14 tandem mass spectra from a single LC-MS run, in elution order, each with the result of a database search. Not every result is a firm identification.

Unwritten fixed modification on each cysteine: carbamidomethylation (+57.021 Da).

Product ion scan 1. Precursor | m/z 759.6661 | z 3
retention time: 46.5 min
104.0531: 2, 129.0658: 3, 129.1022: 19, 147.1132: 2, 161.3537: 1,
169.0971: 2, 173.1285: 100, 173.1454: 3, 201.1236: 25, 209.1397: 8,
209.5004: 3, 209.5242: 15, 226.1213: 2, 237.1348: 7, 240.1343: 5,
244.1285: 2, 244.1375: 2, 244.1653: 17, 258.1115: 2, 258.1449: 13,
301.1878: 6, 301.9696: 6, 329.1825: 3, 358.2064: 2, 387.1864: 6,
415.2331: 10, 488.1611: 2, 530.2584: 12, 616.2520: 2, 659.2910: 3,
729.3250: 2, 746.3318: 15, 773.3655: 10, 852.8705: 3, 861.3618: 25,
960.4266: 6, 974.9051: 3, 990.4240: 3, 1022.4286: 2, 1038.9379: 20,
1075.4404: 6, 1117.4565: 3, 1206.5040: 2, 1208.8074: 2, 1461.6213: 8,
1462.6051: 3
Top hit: SIGAEDDKPSAMDVDSEN(deam)GNPK
Conf.: 98%
Competing matches: none in contention
Molecular formula: C91H145N25O41S
Precursor mass error: +0.6 ppm
Bond coverage: 16 of 21
Assigned peaks:
104.0531 → immonium M
129.0658 → int(GA)
129.1022 → y1-H2O+
147.1132 → y1+
173.1285 → a2+
201.1236 → b2+
240.1343 → b3-H2O+
244.1285 → int(DK)
244.1653 → y2+
258.1449 → b3+
301.1878 → a4+
329.1825 → b4+
358.2064 → y3+
415.2331 → y4+
530.2584 → y5+
659.2910 → y6+
746.3318 → y7+
852.8705 → y16++
861.3618 → y8+
960.4266 → y9+
974.9051 → y18++
1038.9379 → y20++
1075.4404 → y10+
1206.5040 → y11+
1461.6213 → y14+

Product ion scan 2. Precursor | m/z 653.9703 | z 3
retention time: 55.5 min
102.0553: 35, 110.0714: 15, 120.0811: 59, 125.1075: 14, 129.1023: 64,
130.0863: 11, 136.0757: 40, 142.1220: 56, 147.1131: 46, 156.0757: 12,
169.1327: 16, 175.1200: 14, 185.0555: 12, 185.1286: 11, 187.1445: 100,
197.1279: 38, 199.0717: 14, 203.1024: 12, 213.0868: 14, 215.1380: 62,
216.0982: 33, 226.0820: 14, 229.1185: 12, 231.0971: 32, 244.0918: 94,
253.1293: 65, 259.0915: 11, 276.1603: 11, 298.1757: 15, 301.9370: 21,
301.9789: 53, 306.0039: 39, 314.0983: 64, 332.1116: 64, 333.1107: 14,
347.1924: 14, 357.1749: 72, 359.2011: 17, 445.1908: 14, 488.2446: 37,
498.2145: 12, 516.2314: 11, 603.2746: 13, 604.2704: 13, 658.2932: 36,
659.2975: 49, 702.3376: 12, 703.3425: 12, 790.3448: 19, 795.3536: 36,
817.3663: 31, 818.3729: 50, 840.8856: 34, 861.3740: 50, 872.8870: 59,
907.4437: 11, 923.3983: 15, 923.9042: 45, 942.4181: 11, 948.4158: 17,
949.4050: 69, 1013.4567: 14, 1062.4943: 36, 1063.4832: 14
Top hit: LTTEEEDKAFSDM(ox)VAEK at M+1
Conf.: 99%
Competing matches: none in contention
Molecular formula: C82H131N19O34S
Bond coverage: 8 of 16
Assigned peaks:
102.0553 → immonium E
120.0811 → immonium F
129.1023 → y1-H2O+
130.0863 → y1-NH3+
147.1131 → y1+
187.1445 → a2+
197.1279 → b2-H2O+
215.1380 → b2+
276.1603 → y2+
298.1757 → b3-H2O+
347.1924 → y3+
795.3536 → y7+
840.8856 → y15-CH4SO++
872.8870 → y15++
923.3983 → y16++
923.9042 → y16++ isotope
942.4181 → y8+
1013.4567 → y9+

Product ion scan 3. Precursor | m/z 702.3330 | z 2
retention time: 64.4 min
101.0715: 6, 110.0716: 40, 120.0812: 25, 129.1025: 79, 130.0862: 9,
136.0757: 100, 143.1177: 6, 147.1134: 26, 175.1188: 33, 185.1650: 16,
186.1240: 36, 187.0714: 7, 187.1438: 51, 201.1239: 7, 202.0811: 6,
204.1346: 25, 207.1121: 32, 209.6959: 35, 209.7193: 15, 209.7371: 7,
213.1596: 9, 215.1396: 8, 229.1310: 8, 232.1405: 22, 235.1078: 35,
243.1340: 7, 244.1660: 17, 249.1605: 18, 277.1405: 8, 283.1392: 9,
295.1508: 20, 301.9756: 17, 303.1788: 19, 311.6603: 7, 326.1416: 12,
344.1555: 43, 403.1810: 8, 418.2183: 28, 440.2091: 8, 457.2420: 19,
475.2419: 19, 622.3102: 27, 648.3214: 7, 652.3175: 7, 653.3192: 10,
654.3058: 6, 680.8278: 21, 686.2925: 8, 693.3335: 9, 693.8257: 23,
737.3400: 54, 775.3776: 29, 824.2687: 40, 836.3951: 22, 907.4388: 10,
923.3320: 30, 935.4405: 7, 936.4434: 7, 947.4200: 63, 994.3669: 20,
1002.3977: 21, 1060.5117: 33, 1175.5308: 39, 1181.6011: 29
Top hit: (carb)-GKDLGDEEVWGR
Conf.: 80%
Competing matches: none in contention
Assigned peaks:
175.1188 → y1+
229.1310 → b2+
232.1405 → y2+
326.1416 → b3-H2O+
344.1555 → b3+
418.2183 → y3+
440.2091 → b4-NH3+
457.2420 → b4+
652.3175 → y11++
693.3335 → precursor-H2O++
693.8257 → precursor-NH3++
775.3776 → y6+
947.4200 → y8+
1060.5117 → y9+
1175.5308 → y10+

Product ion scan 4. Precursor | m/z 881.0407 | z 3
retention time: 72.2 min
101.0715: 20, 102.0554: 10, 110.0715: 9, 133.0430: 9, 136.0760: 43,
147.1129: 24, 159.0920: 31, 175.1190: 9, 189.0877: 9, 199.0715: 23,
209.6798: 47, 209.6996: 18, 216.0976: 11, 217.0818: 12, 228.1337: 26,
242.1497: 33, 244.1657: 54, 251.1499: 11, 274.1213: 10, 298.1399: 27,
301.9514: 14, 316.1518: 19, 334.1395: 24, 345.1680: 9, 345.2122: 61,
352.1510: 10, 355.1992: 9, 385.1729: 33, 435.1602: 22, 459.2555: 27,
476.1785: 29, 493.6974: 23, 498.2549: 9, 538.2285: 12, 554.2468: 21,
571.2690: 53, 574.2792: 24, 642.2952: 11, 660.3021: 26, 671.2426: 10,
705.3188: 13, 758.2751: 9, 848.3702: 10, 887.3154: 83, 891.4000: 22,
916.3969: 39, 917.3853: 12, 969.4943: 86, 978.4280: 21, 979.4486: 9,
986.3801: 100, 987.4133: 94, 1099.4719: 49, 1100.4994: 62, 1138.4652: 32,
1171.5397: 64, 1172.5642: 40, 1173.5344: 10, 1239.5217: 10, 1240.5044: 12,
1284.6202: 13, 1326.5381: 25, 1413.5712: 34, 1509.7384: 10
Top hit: HMEASDSEVLQSSTCSWMDNPTK at M+1
Conf.: 98%
Competing matches: none in contention
Molecular formula: C107H166N30O42S3
Bond coverage: 16 of 22
Assigned peaks:
101.0715 → immonium Q
102.0554 → immonium E
110.0715 → immonium H
133.0430 → immonium C(cam)
147.1129 → y1+
159.0920 → immonium W
298.1399 → int(SEV-H2O)
316.1518 → int(SEV)
345.2122 → y3+
435.1602 → b8-H2O++
459.2555 → y4+
493.6974 → b9++
574.2792 → y5+
671.2426 → b6+
705.3188 → y6+
758.2751 → b7+
887.3154 → b8+
891.4000 → y7+
978.4280 → y8+
986.3801 → b9+
1099.4719 → b10+
1138.4652 → y9+
1239.5217 → y10+
1326.5381 → y11+
1413.5712 → y12+

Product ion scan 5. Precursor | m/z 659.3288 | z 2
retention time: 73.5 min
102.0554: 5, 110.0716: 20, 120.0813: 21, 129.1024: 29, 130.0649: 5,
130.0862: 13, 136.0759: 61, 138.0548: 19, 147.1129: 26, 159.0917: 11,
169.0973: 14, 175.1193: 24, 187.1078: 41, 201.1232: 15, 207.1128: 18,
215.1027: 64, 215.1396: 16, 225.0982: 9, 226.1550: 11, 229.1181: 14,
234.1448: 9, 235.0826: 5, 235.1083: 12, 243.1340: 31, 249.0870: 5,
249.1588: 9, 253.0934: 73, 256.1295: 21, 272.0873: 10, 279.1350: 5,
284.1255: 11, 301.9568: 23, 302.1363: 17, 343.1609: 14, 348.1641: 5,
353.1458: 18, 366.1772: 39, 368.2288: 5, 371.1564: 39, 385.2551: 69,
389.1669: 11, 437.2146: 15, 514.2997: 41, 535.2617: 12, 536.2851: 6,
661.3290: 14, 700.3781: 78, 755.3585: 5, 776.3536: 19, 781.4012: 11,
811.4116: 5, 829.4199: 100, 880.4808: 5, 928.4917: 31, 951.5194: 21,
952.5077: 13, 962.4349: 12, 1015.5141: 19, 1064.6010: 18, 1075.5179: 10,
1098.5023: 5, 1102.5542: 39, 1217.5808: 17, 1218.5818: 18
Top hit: VDSSVEWEPLR at M+1
Conf.: 99%
Competing matches: none in contention
Molecular formula: C58H89N15O20
Bond coverage: 9 of 10
Assigned peaks:
102.0554 → immonium E
159.0917 → immonium W
175.1193 → y1+
187.1078 → a2+
201.1232 → int(VE-CO)
215.1027 → b2+
229.1181 → int(VE)
284.1255 → b3-H2O+
302.1363 → b3+
368.2288 → y3-NH3+
371.1564 → b4-H2O+
385.2551 → y3+
389.1669 → b4+
514.2997 → y4+
700.3781 → y5+
811.4116 → y6-H2O+
829.4199 → y6+
928.4917 → y7+
1015.5141 → y8+
1102.5542 → y9+
1217.5808 → y10+
1218.5818 → y10+ isotope

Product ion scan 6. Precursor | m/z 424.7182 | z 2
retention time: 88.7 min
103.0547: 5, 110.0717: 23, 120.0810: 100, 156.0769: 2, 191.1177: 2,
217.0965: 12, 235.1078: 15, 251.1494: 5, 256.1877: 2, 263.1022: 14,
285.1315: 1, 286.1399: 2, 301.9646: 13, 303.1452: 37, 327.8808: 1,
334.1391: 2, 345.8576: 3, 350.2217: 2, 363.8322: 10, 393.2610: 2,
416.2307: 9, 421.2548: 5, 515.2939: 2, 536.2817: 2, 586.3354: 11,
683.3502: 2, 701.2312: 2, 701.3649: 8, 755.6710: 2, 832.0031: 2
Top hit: FDAVIHF
Conf.: 99%
Competing matches: none in contention
Molecular formula: C42H57N9O10
Precursor mass error: -1.2 ppm
Bond coverage: 6 of 6
Assigned peaks:
110.0717 → immonium H
120.0810 → immonium F
235.1078 → a2+
251.1494 → int(IH)
263.1022 → b2+
286.1399 → int(DAV)
303.1452 → y2+
334.1391 → b3+
416.2307 → y3+
421.2548 → int(AVIH)
515.2939 → y4+
586.3354 → y5+
683.3502 → b6+
701.3649 → y6+

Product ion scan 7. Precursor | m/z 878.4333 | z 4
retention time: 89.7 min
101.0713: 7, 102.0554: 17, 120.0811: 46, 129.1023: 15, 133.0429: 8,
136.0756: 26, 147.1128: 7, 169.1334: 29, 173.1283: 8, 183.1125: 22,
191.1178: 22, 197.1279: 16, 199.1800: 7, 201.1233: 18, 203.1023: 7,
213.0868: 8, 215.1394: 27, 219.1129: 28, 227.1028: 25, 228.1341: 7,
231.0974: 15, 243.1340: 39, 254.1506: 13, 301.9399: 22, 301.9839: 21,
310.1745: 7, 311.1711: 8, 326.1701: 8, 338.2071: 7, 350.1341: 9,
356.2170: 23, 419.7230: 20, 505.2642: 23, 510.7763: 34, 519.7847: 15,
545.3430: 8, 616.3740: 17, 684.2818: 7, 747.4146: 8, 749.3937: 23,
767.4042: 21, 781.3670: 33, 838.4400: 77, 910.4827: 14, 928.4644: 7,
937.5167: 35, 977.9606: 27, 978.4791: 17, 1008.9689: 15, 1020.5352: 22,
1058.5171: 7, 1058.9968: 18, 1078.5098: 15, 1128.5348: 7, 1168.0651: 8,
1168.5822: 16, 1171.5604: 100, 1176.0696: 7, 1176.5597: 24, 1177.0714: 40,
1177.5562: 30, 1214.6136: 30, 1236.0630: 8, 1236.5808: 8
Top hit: NIHTTSLAVTEPEVNDEFTGDKEAYMASVLAR at M+2
Conf.: 90%
Competing matches: none in contention
Molecular formula: C151H238N40O54S
Bond coverage: 13 of 31
Protein's organism: Arabidopsis thaliana
Assigned peaks:
102.0554 → immonium E
120.0811 → immonium F
136.0756 → immonium Y
173.1283 → int(SL-CO)
183.1125 → int(SL-H2O)
201.1233 → int(SL)
203.1023 → int(TT)
213.0868 → int(TE-H2O)
227.1028 → int(EP)
228.1341 → b2+
231.0974 → int(TE)
326.1701 → int(PEV)
419.7230 → b8++
510.7763 → b10-H2O++
519.7847 → b10++
545.3430 → y5+
616.3740 → y6+
684.2818 → int(PEVNDE)
747.4146 → y7+
749.3937 → b7-H2O+
767.4042 → b7+
781.3670 → y21+++
838.4400 → b8+
910.4827 → y8+
937.5167 → b9+
1008.9689 → y18++
1020.5352 → b10-H2O+
1058.5171 → y19++
1078.5098 → b20++
1171.5604 → y21++
1236.0630 → y22++

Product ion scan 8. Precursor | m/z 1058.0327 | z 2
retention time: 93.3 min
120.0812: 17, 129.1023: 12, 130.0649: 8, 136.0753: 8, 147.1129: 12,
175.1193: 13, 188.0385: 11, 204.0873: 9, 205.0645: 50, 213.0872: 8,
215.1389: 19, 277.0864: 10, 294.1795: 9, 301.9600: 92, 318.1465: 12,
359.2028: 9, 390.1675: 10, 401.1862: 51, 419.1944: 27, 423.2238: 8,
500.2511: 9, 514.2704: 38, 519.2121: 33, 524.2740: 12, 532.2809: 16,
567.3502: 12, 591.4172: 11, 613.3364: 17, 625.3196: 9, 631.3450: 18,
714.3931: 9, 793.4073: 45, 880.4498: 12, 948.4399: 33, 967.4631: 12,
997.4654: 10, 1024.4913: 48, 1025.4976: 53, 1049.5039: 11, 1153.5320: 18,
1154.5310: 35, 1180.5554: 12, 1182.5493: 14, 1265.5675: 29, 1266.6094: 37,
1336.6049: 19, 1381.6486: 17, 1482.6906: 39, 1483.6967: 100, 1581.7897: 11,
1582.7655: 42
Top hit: GM(ox)ITLVTDLEGSSPATTEFK at M+2
Conf.: 99%
Competing matches: none in contention
Molecular formula: C91H149N21O34S
Bond coverage: 17 of 19
Assigned peaks:
120.0812 → immonium F
129.1023 → y1-H2O+
147.1129 → y1+
205.0645 → b2+
215.1389 → int(IT)
294.1795 → y2+
318.1465 → b3+
401.1862 → b4-H2O+
419.1944 → b4+
423.2238 → y3+
514.2704 → b5-H2O+
524.2740 → y4+
532.2809 → b5+
567.3502 → b6-CH4SO+
613.3364 → b6-H2O+
625.3196 → y5+
631.3450 → b6+
714.3931 → b7-H2O+
793.4073 → y7+
880.4498 → y8+
967.4631 → y9+
1024.4913 → y10+
1025.4976 → y10+ isotope
1153.5320 → y11+
1154.5310 → y11+ isotope
1266.6094 → y12+
1381.6486 → y13+
1482.6906 → y14+
1483.6967 → y14+ isotope
1581.7897 → y15+

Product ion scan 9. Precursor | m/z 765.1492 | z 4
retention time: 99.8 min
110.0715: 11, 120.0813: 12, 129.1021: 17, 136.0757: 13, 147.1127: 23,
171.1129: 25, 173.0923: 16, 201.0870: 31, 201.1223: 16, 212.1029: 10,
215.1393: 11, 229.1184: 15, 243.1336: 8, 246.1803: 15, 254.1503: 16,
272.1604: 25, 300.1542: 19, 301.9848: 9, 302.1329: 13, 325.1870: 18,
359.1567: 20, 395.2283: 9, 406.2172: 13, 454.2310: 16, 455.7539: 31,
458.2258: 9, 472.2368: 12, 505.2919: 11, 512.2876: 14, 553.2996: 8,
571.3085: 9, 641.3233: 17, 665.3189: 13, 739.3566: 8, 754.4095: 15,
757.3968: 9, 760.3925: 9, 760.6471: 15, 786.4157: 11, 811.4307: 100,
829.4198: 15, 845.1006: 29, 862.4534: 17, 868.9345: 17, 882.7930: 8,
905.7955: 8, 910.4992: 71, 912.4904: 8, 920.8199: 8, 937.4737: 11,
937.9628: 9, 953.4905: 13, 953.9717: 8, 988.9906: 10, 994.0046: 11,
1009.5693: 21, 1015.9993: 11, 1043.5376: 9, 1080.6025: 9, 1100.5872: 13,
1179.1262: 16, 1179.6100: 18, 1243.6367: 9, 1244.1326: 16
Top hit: IGTAEVESALVLHPQCAEAAVVGIEHEVK at M+1
Conf.: 99%
Competing matches: none in contention
Molecular formula: C133H218N36O44S
Bond coverage: 19 of 28
Assigned peaks:
110.0715 → immonium H
129.1021 → y1-H2O+
147.1127 → y1+
171.1129 → b2+
173.0923 → int(TA)
201.0870 → int(AE)
201.1223 → int(EV-CO)
215.1393 → int(IE-CO)
229.1184 → int(EV)
243.1336 → int(IE)
246.1803 → y2+
254.1503 → b3-H2O+
272.1604 → b3+
300.1542 → int(AEV)
302.1329 → int(TAE)
325.1870 → b4-H2O+
359.1567 → int(GTAE)
406.2172 → y7++
454.2310 → b5-H2O+
455.7539 → y8++
472.2368 → b5+
505.2919 → y9++
512.2876 → y4+
553.2996 → b6-H2O+
571.3085 → b6+
641.3233 → y5+
754.4095 → y6+
757.3968 → y21+++
760.3925 → precursor-H2O++++
760.6471 → precursor-NH3++++
786.4157 → y22+++
811.4307 → y7+
829.4198 → y23+++
862.4534 → y24+++
868.9345 → y16++
910.4992 → y8+
937.4737 → y17++
988.9906 → b19++
994.0046 → y18++
1009.5693 → y9+
1015.9993 → b20-NH3++
1043.5376 → y19++
1080.6025 → y10+
1179.1262 → y22++
1243.6367 → y23++
1244.1326 → y23++ isotope

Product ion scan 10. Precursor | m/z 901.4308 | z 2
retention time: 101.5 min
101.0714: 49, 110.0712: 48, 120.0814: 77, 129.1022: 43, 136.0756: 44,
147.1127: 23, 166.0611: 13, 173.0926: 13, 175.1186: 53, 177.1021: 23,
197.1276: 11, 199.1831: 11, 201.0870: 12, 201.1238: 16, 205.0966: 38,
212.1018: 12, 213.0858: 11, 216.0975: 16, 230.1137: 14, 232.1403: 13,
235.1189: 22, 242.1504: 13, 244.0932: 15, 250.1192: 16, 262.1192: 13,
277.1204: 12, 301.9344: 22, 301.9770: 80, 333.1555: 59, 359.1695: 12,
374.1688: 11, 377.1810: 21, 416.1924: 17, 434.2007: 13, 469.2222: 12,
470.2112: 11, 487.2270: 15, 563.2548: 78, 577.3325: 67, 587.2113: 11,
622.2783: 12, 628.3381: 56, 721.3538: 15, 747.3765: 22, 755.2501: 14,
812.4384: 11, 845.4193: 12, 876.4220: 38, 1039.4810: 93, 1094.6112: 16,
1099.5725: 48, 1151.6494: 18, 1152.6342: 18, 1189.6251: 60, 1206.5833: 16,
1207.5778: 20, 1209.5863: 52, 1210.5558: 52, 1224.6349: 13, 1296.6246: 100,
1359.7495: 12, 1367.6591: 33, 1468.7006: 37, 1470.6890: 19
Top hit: GFQTASGIYEAIWSDR at M+1
Conf.: 99%
Competing matches: none in contention
Molecular formula: C81H117N21O26
Bond coverage: 11 of 15
Assigned peaks:
101.0714 → immonium Q
120.0814 → immonium F
136.0756 → immonium Y
173.0926 → int(TA)
175.1186 → y1+
177.1021 → a2+
201.0870 → int(EA)
205.0966 → b2+
212.1018 → int(QT-H2O)
216.0975 → int(ASG)
230.1137 → int(QT)
333.1555 → b3+
359.1695 → y3-H2O+
377.1810 → y3+
416.1924 → b4-H2O+
434.2007 → b4+
487.2270 → b5-H2O+
563.2548 → y4+
747.3765 → y6+
876.4220 → y7+
1039.4810 → y8+
1209.5863 → y10+
1296.6246 → y11+
1367.6591 → y12+
1468.7006 → y13+

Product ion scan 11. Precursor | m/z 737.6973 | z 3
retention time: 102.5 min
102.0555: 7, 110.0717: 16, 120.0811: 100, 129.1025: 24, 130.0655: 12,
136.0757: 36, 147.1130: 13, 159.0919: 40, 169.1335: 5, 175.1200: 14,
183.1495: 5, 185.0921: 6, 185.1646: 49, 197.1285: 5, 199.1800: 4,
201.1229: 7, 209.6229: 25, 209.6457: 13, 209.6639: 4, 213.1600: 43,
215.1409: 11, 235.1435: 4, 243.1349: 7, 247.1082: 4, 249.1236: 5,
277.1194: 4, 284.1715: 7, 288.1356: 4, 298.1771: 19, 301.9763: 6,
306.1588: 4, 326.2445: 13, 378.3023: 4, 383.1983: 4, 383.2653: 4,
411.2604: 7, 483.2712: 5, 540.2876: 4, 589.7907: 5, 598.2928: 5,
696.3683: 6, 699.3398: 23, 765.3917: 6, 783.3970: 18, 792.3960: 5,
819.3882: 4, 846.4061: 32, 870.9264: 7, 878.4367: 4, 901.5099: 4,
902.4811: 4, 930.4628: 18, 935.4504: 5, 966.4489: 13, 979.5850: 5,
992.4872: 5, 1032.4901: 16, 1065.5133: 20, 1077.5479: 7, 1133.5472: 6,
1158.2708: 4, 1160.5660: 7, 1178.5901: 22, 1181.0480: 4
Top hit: RALPEESFFTWFTDAQHK at M+1
Conf.: 99%
Competing matches: none in contention
Molecular formula: C103H144N26O29
Bond coverage: 11 of 17
Assigned peaks:
102.0555 → immonium E
110.0717 → immonium H
120.0811 → immonium F
129.1025 → y1-H2O+
147.1130 → y1+
159.0919 → immonium W
249.1236 → int(FT)
284.1715 → y2+
288.1356 → int(TW)
383.1983 → b7-H2O++
483.2712 → y4+
589.7907 → b10++
598.2928 → y5+
696.3683 → b6+
699.3398 → y6+
765.3917 → b7-H2O+
783.3970 → b7+
846.4061 → y7+
930.4628 → b8+
1032.4901 → y8+
1077.5479 → b9+
1133.5472 → y9+
1160.5660 → b10-H2O+
1178.5901 → b10+

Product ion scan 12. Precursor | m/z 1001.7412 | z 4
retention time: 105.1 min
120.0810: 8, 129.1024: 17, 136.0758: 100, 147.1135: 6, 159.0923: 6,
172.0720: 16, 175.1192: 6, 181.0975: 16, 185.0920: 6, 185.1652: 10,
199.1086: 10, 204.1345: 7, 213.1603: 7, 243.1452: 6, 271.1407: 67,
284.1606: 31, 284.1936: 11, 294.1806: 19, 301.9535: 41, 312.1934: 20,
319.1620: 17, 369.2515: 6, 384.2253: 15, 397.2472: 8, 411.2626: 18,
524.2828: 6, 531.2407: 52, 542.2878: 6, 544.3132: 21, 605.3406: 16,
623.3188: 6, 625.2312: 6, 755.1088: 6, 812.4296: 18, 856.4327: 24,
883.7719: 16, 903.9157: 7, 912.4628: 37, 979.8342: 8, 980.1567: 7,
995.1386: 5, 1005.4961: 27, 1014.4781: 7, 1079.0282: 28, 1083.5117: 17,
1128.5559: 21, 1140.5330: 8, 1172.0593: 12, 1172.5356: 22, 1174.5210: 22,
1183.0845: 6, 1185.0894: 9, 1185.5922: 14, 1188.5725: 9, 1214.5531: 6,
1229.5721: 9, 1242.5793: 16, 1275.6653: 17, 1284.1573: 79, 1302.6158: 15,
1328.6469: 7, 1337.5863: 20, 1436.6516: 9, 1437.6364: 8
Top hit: NGVLGTGNVSDCYVPTLVFWPNELKPEKEEVPDDGK at M+1
Conf.: 99%
Competing matches: none in contention
Molecular formula: C178H272N44O59S
Bond coverage: 19 of 35
Assigned peaks:
120.0810 → immonium F
129.1024 → y1-H2O+
136.0758 → immonium Y
147.1135 → y1+
159.0923 → immonium W
172.0720 → b2+
181.0975 → int(PT-H2O)
185.1652 → int(VL-CO)
199.1086 → int(PT)
204.1345 → y2+
213.1603 → int(VL)
243.1452 → a3+
271.1407 → b3+
294.1806 → int(PTL-H2O)
312.1934 → int(PTL)
319.1620 → y3+
384.2253 → b4+
411.2626 → int(VPTL)
524.2828 → b6-H2O+
531.2407 → y5+
542.2878 → b6+
812.4296 → b9+
856.4327 → y22+++
912.4628 → y16++
1005.4961 → y17++
1014.4781 → b11+
1079.0282 → y18++
1128.5559 → y19++
1174.5210 → b12+
1185.0894 → y20++
1185.5922 → y20++ isotope
1242.5793 → y11+
1284.1573 → y22++
1337.5863 → b13+
1436.6516 → b14+

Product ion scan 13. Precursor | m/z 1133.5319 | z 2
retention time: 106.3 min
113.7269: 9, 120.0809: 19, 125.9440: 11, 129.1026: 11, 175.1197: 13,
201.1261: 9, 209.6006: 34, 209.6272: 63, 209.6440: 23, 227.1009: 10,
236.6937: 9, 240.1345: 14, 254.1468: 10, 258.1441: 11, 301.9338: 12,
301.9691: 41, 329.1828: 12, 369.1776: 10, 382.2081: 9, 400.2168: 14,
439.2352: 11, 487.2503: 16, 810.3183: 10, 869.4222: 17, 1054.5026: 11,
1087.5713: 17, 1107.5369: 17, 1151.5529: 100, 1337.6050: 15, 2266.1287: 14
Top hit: GTVAAGPEMNWPGQWELFM(ox)K at M+1
Conf.: 75%
Competing matches: GTVAAGPEMNWPGQW(ox)ELFMK at M+1 (15%)
Assigned peaks under the best match:
120.0809 → immonium F
129.1026 → y1-H2O+
240.1345 → b3-H2O+
258.1441 → b3+
329.1828 → b4+
382.2081 → b5-H2O+
400.2168 → b5+
869.4222 → y6+
1054.5026 → y8+
1151.5529 → y9+

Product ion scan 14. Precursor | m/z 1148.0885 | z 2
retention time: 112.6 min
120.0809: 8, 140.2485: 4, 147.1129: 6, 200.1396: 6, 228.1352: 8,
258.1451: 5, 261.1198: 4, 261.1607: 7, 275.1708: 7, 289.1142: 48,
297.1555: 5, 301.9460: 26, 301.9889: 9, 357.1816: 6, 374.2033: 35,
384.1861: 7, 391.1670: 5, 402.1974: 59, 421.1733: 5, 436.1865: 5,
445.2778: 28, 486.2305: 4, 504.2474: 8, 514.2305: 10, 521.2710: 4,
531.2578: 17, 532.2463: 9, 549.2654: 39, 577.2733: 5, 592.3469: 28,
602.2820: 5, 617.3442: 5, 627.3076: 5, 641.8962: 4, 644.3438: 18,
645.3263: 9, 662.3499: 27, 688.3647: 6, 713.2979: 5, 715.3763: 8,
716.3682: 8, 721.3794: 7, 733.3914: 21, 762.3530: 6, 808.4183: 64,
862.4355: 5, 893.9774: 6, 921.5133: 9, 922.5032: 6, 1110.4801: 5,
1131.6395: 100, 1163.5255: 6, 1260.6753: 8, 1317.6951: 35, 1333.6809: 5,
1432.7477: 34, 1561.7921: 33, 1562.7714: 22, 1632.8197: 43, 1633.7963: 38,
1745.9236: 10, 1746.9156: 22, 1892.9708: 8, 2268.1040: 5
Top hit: SSNIFLAEDGEPLISEFGLQK at M+1
Conf.: 99%
Competing matches: none in contention
Molecular formula: C103H160N24O35
Bond coverage: 16 of 20
Assigned peaks:
120.0809 → immonium F
147.1129 → y1+
200.1396 → int(NI-CO)
228.1352 → int(NI)
258.1451 → y2-NH3+
261.1198 → a3+
261.1607 → int(IF)
275.1708 → y2+
289.1142 → b3+
374.2033 → a4+
384.1861 → b4-H2O+
402.1974 → b4+
421.1733 → int(SEFG)
445.2778 → y4+
521.2710 → a5+
531.2578 → b5-H2O+
532.2463 → b5-NH3+
549.2654 → b5+
592.3469 → y5+
644.3438 → b6-H2O+
645.3263 → b6-NH3+
662.3499 → b6+
715.3763 → b7-H2O+
716.3682 → b7-NH3+
721.3794 → y6+
733.3914 → b7+
808.4183 → y7+
862.4355 → b8+
921.5133 → y8+
1131.6395 → y10+
1163.5255 → b11+
1260.6753 → y11+
1317.6951 → y12+
1432.7477 → y13+
1561.7921 → y14+
1632.8197 → y15+
1745.9236 → y16+
1746.9156 → y16+ isotope
1892.9708 → y17+

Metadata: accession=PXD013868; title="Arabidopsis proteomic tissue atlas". Origin (species): Arabidopsis thaliana. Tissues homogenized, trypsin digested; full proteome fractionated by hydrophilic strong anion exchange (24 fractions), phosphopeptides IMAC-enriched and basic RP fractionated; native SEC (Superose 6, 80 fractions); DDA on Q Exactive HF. The sample: strain: Columbia-0; genotype: wild type. The peptides result from digestion with trypsin. Instrument: Q Exactive HF; fragmentation: HCD.